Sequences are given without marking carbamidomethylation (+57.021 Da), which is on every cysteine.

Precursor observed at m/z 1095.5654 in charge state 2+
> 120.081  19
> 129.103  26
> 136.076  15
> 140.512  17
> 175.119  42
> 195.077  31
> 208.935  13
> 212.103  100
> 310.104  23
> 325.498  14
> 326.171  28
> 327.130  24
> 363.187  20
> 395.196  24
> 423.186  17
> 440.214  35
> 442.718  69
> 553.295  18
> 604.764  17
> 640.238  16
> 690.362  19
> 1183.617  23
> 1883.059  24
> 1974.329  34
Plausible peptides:
- NPDILIFDEATSALDVISEK: 90%
Mods: none | Elemental formula: C97H156N22O35 | Precursor mass error: +2.7 ppm | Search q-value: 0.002 | Measured neutral mass: 2189.116 Da
Labelled peaks: [(120.081, "imm. F"), (129.103, "y_1-H2O"), (195.077, "b_2-NH3"), (212.103, "b_2"), (310.104, "b_3-NH3"), (326.171, "int PDI"), (327.130, "b_3"), (363.187, "y_3"), (423.186, "b_4-NH3"), (440.214, "b_4"), (553.295, "b_5"), (690.362, "y_6")]

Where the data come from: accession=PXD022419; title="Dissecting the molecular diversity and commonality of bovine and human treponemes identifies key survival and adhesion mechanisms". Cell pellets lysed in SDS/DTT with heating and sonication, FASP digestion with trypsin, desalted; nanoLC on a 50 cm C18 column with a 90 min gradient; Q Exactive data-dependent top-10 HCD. Conditions of this sample: material: cell pellet. The digestion used trypsin. The mass spectrometer used for acquisition was Q Exactive.